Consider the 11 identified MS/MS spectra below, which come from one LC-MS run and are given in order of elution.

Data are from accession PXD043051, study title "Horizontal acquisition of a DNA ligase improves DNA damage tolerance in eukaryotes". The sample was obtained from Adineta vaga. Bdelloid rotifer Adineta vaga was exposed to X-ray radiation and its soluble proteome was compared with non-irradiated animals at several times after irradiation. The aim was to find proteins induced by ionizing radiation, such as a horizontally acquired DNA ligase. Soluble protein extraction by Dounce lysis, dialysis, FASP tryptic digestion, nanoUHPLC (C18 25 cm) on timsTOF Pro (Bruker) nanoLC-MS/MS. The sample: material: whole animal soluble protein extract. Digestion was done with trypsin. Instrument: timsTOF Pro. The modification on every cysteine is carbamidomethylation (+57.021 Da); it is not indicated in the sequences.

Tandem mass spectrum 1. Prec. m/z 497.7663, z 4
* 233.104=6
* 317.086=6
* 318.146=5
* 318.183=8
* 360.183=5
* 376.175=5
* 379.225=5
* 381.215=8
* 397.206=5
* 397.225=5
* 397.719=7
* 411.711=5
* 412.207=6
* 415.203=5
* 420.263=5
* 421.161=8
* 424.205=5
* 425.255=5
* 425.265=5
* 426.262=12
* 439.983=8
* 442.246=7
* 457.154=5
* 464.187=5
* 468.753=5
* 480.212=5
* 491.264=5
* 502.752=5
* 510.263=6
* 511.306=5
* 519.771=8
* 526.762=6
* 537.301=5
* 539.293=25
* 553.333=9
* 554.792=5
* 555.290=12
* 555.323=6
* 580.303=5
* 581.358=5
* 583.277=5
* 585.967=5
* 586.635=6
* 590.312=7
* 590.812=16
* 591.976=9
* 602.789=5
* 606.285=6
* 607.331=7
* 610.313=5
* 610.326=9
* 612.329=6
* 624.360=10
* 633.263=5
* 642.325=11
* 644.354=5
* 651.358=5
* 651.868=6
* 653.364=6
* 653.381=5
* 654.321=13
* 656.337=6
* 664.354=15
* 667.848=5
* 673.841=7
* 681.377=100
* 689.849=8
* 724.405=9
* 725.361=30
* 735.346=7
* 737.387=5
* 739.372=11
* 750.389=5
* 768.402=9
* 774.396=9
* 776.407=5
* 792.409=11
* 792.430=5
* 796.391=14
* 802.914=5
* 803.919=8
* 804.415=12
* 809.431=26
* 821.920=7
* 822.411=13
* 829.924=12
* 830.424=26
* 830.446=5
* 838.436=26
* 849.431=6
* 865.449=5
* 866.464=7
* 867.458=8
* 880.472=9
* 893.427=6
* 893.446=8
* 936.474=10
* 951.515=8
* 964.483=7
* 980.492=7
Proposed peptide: KSPADGRLPDAAQGAQHIR
Match probability: 90%
Calculated mass: 1987.0348 Da
Peaks accounted for: y6 (681.38) | y7 (809.43) | y16²⁺ (838.44) | y6-NH3 (664.35) | y16-NH3²⁺ (829.92) | y7-NH3 (792.41) | y5 (624.36) | y8 (880.47) | y9 (951.52) | y5-NH3 (607.33) | b12²⁺ (590.31) | b14-H2O²⁺ (673.84) | b10-H2O²⁺ (510.26) | y3 (425.27) | y15²⁺ (802.91) | b11²⁺ (554.79) | int. LPDA (397.21)

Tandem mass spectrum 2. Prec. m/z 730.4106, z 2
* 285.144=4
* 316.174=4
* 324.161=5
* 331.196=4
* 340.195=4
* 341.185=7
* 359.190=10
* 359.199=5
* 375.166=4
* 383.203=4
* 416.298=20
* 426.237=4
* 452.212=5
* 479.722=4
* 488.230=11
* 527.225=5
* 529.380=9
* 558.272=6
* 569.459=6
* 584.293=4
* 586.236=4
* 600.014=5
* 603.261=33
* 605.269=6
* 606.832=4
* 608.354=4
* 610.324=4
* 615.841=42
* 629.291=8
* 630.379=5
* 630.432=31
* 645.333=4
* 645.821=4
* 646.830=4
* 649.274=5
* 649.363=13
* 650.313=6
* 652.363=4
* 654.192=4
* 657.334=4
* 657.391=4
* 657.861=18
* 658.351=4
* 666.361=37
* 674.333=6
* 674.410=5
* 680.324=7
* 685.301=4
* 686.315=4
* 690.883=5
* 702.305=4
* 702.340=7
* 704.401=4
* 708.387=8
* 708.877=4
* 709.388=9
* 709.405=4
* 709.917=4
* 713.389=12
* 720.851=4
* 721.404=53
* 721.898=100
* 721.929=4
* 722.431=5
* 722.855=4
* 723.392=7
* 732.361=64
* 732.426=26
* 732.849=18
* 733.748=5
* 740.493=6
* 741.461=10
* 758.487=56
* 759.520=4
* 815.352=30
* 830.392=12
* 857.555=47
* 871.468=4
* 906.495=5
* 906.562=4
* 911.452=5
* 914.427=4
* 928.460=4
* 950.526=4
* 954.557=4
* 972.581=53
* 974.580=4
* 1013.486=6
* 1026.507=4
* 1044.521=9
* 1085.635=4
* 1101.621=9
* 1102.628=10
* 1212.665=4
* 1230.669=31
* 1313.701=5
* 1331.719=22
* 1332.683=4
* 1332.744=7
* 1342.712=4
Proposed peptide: KTEEDVQTILKR
Match probability: 99%
Calculated mass: 1458.8042 Da
Peaks accounted for: parent-NH3²⁺ (721.90) | y6 (758.49) | parent-H2O²⁺ (721.40) | y8 (972.58) | y7 (857.56) | y10²⁺ (615.84) | y11²⁺ (666.36) | b5 (603.26) | y10 (1230.67) | y5 (630.43) | y11 (1331.72) | y3 (416.30) | b7 (830.39) | b4 (488.23) | b3 (359.19) | y9+i (1102.63) | y6-NH3 (741.46) | y4 (529.38) | b9 (1044.52) | y9 (1101.62) | b3-H2O (341.19) | b6 (702.34) | a6 (674.33) | y11-H2O (1313.70) | b9-H2O (1026.51) | b5-NH3 (586.24) | a3 (331.20) | y10-H2O²⁺ (606.83) | b6-NH3 (685.30) | y10-H2O (1212.67) | y8-H2O (954.56)

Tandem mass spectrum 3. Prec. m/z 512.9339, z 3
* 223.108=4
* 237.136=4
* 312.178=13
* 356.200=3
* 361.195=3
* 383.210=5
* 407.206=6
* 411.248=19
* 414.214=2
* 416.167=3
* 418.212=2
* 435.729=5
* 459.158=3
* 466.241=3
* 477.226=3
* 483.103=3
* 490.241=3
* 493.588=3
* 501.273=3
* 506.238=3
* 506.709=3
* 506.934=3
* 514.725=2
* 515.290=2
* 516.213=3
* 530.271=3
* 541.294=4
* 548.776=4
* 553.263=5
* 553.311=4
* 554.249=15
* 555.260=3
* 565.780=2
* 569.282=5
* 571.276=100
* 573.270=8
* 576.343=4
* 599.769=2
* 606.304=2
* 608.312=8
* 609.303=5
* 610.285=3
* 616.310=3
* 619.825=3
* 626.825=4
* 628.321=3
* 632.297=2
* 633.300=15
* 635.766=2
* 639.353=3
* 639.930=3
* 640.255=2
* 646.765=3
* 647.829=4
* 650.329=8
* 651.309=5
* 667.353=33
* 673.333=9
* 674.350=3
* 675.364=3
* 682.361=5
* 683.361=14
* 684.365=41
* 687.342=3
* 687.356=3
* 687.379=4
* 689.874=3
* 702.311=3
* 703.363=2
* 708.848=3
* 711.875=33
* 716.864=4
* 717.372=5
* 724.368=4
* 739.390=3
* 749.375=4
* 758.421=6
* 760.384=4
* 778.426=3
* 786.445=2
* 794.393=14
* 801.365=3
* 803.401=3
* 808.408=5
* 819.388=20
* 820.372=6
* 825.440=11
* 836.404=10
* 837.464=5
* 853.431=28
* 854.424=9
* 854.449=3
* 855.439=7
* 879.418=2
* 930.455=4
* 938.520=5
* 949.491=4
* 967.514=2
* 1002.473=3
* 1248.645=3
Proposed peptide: NGIRPEWLCVHR
Match probability: 99%
Calculated mass: 1535.7780 Da
Peaks accounted for: y4 (571.28) | y5 (684.37) | b6 (667.35) | y11²⁺ (711.88) | b7 (853.43) | y3 (411.25) | y4-NH3 (554.25) | y10²⁺ (683.36) | y2 (312.18) | a7 (825.44) | b7-NH3 (836.40) | b11-NH3²⁺ (673.33) | b6-NH3 (650.33) | int. RPEW (569.28) | y4-H2O (553.26) | y6²⁺ (435.73) | int. VH (237.14) | b8-NH3 (949.49) | y9²⁺ (626.83) | y8²⁺ (548.78) | b9-NH3²⁺ (555.26) | y10-H2O²⁺ (674.35) | parent-H2O³⁺ (506.93) | y11-NH3²⁺ (703.36) | b7-H2O²⁺ (418.21)

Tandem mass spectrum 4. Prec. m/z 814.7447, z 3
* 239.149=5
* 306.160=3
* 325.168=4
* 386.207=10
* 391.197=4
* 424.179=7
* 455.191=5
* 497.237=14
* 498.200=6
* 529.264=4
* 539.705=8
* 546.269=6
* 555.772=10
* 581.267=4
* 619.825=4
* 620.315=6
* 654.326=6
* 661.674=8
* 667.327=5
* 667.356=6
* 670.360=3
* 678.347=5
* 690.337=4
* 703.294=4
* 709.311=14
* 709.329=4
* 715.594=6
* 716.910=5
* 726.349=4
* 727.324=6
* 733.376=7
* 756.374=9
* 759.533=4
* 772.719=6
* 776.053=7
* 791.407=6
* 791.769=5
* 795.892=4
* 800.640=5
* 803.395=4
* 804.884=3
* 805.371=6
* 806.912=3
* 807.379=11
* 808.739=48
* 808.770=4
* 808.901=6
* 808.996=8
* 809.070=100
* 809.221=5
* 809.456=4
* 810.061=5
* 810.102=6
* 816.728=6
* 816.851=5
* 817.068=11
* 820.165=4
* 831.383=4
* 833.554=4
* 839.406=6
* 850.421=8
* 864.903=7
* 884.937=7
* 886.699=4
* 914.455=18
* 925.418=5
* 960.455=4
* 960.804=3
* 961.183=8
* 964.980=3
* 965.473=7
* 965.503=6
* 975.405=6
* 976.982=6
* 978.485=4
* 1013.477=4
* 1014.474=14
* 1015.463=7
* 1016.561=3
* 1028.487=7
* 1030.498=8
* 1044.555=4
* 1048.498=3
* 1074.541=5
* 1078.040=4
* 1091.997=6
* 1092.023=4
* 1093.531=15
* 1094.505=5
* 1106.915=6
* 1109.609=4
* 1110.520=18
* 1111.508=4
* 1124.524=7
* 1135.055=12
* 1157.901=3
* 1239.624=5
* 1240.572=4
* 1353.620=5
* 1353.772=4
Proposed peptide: QKEQTQSFINKPCSLYVTDR
Match probability: 99%
Calculated mass: 2441.2009 Da
Peaks accounted for: parent-NH3³⁺ (809.07) | parent-H2O³⁺ (808.74) | y9 (1110.52) | y15²⁺ (914.46) | y18²⁺ (1093.53) | b4-NH3 (497.24) | b3 (386.21) | y9²⁺ (555.77) | y14²⁺ (850.42) | y16²⁺+i (965.47) | y12²⁺ (733.38) | b16²⁺ (976.98) | b2-H2O (239.15) | y3 (391.20) | b8-NH3 (960.46) | y10²⁺ (619.83) | y8 (1013.48) | b6-NH3 (726.35) | y16²⁺ (964.98) | y13²⁺ (806.91)

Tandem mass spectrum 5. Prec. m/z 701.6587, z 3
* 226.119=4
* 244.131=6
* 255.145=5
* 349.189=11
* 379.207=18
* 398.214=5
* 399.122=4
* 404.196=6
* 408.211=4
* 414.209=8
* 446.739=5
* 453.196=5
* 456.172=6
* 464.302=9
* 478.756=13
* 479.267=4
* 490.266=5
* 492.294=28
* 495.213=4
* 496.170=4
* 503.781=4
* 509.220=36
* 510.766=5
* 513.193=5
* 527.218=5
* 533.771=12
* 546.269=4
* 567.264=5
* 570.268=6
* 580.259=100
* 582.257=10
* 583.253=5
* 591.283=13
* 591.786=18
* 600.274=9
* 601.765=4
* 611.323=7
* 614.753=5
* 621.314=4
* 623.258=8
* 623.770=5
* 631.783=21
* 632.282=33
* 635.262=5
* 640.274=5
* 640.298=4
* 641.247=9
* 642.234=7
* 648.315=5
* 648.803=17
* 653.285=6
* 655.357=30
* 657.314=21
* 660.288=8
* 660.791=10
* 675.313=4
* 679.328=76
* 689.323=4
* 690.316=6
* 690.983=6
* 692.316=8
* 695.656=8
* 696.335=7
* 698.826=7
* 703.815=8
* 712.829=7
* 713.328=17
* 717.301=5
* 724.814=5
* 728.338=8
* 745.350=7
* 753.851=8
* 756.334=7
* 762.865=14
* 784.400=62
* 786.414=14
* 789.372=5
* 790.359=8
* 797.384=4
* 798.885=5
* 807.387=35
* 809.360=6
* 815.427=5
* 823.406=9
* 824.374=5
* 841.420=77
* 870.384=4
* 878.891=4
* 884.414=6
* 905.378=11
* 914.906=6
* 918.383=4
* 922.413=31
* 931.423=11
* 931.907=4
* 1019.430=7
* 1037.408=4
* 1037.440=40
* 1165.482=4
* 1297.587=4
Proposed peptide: IQHLYEGPQDDQVACAMK
Match probability: 99%
Calculated mass: 2101.9561 Da
Peaks accounted for: y5 (580.26) | b7 (841.42) | y6 (679.33) | b6 (784.40) | y9 (1037.44) | y4 (509.22) | y7 (807.39) | y8 (922.41) | b5 (655.36) | b4 (492.29) | y11²⁺ (631.78) | b10²⁺+i (591.79) | b3 (379.21) | b11²⁺ (648.80) | b10²⁺ (591.28) | b9²⁺ (533.77) | y3 (349.19) | y8-NH3 (905.38) | y16²⁺ (931.42) | y12²⁺+i (660.79) | a4 (464.30) | b7-H2O (823.41) | y7-NH3 (790.36) | parent-H2O³⁺ (695.66) | b13-NH3²⁺ (753.85) | y12²⁺ (660.29) | b12-H2O²⁺ (703.82) | y9-H2O (1019.43) | b12²⁺ (712.83) | y7²⁺ (404.20) | int. PQDD (456.17) | y10²⁺ (583.25) | y8-NH3²⁺ (453.20) | b14-NH3²⁺ (789.37) | y13²⁺ (724.81) | int. PQ (226.12)

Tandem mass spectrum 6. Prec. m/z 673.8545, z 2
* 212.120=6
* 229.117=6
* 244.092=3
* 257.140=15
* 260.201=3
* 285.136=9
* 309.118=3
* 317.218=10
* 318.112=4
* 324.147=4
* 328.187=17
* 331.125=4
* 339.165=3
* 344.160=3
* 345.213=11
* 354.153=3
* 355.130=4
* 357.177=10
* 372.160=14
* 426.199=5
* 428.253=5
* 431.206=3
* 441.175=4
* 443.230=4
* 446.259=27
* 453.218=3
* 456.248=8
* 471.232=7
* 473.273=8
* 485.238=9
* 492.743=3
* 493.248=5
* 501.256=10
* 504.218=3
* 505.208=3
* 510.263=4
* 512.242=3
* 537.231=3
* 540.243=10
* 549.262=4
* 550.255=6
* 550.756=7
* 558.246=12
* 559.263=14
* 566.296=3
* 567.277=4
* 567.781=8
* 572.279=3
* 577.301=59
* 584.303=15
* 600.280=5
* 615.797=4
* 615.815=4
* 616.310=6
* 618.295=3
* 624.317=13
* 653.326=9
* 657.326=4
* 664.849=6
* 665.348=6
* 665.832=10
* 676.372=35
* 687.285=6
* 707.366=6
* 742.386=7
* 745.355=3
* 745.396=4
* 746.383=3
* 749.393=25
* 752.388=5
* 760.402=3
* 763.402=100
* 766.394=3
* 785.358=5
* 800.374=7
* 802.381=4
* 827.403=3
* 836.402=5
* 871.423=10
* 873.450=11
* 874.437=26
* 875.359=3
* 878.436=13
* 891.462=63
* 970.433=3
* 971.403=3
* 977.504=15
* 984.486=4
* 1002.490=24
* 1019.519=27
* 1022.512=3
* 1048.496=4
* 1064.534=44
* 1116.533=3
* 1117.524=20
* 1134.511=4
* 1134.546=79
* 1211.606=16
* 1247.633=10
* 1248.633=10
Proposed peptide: VLDQQSVMEGLK
Match probability: 99%
Calculated mass: 1345.6912 Da
Peaks accounted for: y7 (763.40) | y10 (1134.55) | y8 (891.46) | y5 (577.30) | y6 (676.37) | y4 (446.26) | y9 (1019.52) | y8-NH3 (874.44) | y9-NH3 (1002.49) | y10-NH3 (1117.52) | b3 (328.19) | b5 (584.30) | y10-NH3²⁺ (559.26) | y11²⁺ (624.32) | y8-H2O (873.45) | y9-H2O²⁺ (501.26) | int. LDQ (357.18) | y11+i (1248.63) | y11 (1247.63) | y3 (317.22) | int. LDQQ (485.24) | b6-H2O (653.33) | b4 (456.25) | y10²⁺ (567.78) | int. LD (229.12) | parent-NH3²⁺ (665.35) | parent-H2O²⁺ (664.85) | y4-H2O (428.25) | b7-H2O (752.39) | int. MEG (318.11) | y9²⁺ (510.26) | y11-NH3²⁺ (615.80) | b5-NH3 (567.28) | y7-H2O (745.40) | y10-H2O (1116.53) | y7-NH3 (746.38) | b5-H2O (566.30) | y2 (260.20) | int. DQ (244.09)
Likely co-fragmented peptide: HFSVEGQLEFR, charge 2, m/z 674.84; its peaks: b2 (285.14) | b4 (471.23) | b5 (600.28) | y6 (749.39) | b7 (785.36) | y7 (878.44) | y8 (977.50) | y9 (1064.53) | y10 (1211.61)

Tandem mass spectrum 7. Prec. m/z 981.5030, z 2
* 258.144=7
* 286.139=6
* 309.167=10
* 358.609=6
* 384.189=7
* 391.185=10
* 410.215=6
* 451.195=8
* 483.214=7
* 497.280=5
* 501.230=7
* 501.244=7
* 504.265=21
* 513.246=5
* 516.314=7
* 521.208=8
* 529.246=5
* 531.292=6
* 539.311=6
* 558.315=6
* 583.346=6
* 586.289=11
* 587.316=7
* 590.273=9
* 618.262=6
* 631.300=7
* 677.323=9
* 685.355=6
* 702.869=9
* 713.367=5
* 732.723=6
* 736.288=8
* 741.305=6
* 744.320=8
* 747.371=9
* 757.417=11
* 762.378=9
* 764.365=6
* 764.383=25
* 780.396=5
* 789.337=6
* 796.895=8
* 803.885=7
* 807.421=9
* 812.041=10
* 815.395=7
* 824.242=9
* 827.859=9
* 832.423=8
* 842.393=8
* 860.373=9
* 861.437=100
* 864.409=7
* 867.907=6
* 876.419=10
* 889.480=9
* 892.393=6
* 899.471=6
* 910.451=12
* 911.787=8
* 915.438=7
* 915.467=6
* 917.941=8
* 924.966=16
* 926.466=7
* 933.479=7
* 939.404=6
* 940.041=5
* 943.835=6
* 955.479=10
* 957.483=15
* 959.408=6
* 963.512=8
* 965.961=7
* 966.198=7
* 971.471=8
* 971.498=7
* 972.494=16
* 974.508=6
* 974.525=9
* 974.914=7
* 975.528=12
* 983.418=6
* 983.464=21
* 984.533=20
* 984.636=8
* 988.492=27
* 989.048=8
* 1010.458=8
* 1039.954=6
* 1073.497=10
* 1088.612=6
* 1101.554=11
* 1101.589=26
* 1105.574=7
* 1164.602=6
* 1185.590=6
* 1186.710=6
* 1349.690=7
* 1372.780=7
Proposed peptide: LKEWGCTIIPPYIDEK
Match probability: 90%
Calculated mass: 1960.9968 Da
Peaks accounted for: y7 (861.44) | b8 (988.49) | b9 (1101.59) | y6 (764.38) | y4 (504.27) | y15²⁺ (924.97) | parent-H2O²⁺ (972.49) | y8-NH3 (957.48) | int. PPYID (586.29) | y3 (391.19) | y8 (974.53) | y6-NH3 (747.37) | b8-NH3 (971.47) | y2-H2O (258.14) | int. KEWG (501.24)

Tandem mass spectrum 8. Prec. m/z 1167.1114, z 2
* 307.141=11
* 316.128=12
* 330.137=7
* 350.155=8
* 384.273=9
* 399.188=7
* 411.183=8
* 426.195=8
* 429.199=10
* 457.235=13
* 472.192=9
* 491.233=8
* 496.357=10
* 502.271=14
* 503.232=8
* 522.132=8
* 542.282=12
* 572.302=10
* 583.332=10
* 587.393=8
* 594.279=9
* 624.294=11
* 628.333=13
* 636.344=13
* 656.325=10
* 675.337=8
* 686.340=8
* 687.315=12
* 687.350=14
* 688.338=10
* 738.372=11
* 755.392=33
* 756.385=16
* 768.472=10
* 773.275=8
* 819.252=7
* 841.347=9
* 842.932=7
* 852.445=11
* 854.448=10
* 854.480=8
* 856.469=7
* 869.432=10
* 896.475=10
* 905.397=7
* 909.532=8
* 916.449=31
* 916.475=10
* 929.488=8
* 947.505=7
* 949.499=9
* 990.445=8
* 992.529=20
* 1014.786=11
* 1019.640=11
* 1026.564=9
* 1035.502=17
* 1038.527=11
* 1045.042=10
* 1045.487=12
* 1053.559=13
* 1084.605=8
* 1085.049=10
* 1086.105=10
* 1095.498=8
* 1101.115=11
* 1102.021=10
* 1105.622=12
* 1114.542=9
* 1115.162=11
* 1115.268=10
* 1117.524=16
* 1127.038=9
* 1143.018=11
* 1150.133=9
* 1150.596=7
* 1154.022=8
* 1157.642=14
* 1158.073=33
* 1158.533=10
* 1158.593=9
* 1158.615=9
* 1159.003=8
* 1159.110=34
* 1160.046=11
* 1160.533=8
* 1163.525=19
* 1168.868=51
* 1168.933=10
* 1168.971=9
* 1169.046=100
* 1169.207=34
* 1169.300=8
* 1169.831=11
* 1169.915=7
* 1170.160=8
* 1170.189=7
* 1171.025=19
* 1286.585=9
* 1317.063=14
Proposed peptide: VEEAINVVHLLAEKTPVNSDR
Match probability: 90%
Calculated mass: 2332.2387 Da
Peaks accounted for: b7 (755.39) | y6 (687.35) | b12-NH3²⁺ (636.34) | a6 (628.33) | b5 (542.28) | b7-NH3 (738.37) | b8 (854.45) | y16²⁺ (896.48) | b4 (429.20) | b6 (656.33) | y8 (916.48) | parent-NH3²⁺ (1158.62) | b4-H2O (411.18)

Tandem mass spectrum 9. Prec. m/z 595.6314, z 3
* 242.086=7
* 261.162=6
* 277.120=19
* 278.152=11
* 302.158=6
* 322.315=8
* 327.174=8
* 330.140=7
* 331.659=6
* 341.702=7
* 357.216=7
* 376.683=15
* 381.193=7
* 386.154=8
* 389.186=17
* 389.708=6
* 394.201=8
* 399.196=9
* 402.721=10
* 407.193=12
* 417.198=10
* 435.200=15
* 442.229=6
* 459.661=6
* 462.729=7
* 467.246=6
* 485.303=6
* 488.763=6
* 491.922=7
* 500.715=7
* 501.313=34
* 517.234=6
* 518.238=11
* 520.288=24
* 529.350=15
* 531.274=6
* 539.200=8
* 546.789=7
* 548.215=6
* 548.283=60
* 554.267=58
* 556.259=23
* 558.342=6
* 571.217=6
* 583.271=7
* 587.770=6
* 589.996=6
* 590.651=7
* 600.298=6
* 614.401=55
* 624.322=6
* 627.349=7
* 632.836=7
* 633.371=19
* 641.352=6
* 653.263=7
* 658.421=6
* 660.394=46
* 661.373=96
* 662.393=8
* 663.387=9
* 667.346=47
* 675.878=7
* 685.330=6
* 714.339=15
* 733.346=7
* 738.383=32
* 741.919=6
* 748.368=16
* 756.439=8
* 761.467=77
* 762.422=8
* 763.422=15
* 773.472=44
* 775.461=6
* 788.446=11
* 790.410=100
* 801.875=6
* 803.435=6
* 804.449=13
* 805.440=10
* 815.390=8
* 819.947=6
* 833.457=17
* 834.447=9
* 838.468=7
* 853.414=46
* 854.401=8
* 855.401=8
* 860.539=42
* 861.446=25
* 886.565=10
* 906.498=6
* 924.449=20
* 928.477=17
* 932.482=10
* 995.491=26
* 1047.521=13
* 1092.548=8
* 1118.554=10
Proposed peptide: YRDLIEAADAIFEMK
Match probability: 99%
Calculated mass: 1783.8815 Da
Peaks accounted for: b6 (790.41) | b5 (661.37) | b4 (548.28) | y4 (554.27) | y5 (667.35) | y7 (853.41) | y6 (738.38) | y9 (995.49) | b7 (861.45) | a4 (520.29) | y8 (924.45) | a5 (633.37) | y3-H2O (389.19) | a7 (833.46) | b3 (435.20) | b9 (1047.52) | y3 (407.19) | y2 (278.15) | b10 (1118.55) | b8 (932.48) | y8²⁺ (462.73) | b2-H2O (302.16)

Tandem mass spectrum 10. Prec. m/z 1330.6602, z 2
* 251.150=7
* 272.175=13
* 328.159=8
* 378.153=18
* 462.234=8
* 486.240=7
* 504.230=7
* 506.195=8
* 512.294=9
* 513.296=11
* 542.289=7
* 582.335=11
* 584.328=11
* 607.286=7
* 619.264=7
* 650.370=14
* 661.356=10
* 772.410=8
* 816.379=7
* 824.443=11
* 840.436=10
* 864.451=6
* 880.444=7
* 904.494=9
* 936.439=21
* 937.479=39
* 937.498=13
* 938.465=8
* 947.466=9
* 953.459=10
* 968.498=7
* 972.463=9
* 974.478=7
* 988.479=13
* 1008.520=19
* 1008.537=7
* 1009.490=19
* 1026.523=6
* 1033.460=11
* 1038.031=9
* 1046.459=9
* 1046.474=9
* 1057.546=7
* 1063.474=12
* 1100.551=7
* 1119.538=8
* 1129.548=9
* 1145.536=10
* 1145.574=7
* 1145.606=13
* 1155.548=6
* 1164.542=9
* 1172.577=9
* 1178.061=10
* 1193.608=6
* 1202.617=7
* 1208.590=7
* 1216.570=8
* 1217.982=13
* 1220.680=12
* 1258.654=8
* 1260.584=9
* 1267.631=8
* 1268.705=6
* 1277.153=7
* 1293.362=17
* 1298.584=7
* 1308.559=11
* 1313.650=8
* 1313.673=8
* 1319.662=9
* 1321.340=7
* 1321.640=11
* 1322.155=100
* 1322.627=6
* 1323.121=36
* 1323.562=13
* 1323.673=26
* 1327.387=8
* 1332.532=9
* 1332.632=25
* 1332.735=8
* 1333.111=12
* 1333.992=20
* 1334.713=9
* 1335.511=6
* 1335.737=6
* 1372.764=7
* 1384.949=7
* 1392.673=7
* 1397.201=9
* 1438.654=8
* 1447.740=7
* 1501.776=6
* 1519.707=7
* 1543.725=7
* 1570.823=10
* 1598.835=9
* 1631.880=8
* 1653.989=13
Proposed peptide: QFISLCDAQPELLHAPELEFFR
Match probability: 90%
Calculated mass: 2659.3105 Da
Peaks accounted for: parent-NH3²⁺ (1322.16) | y7 (937.48) | y8 (1008.52) | b9 (1063.47) | parent-H2O²⁺ (1321.64) | y6 (840.44) | y16-H2O²⁺ (947.47) | b9-NH3 (1046.46) | y10 (1258.65) | y9 (1145.57)

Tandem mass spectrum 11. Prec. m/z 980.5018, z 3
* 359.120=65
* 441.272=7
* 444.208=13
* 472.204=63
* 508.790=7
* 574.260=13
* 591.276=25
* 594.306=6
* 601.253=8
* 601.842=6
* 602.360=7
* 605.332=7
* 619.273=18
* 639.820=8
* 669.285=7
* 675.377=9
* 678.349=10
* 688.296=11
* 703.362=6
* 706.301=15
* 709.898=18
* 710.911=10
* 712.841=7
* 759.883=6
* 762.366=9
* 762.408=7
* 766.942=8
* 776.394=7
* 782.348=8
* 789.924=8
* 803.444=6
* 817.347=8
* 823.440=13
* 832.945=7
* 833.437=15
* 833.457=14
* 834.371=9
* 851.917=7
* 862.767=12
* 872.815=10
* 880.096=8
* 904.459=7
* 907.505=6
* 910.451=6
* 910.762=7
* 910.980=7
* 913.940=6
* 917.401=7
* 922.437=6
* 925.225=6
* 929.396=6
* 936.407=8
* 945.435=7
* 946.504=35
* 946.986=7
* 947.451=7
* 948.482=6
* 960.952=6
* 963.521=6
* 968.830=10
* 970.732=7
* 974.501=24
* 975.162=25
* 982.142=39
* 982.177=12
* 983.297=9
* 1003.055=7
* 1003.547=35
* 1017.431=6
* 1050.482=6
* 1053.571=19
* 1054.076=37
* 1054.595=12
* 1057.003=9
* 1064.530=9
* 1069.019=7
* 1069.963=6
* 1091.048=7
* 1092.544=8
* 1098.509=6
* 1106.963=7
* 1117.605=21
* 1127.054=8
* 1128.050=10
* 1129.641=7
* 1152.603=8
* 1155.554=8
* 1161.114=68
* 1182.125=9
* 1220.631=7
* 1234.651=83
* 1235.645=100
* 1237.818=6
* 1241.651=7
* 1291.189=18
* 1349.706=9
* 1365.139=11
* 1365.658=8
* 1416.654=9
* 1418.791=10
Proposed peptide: DQDIFSQTINLSDLFRPDTFLNALR
Match probability: 90%
Calculated mass: 2938.4825 Da
Peaks accounted for: y21²⁺ (1234.65) | y20²⁺ (1161.11) | b3 (359.12) | b4 (472.20) | y18²⁺+i (1054.08) | y16²⁺ (946.50) | a5 (591.28) | parent-H2O³⁺ (974.50) | y19²⁺ (1117.61) | y18²⁺ (1053.57) | y22²⁺ (1291.19) | b5 (619.27) | b6 (706.30) | a4 (444.21) | b6-H2O (688.30) | y11²⁺ (675.38) | b7 (834.37) | y11 (1349.71) | b7-NH3 (817.35) | b5-H2O (601.25) | y20-NH3²⁺ (1152.60) | b8-H2O (917.40) | y17²⁺ (1003.06) | y14²⁺ (832.95) | y10²⁺ (601.84)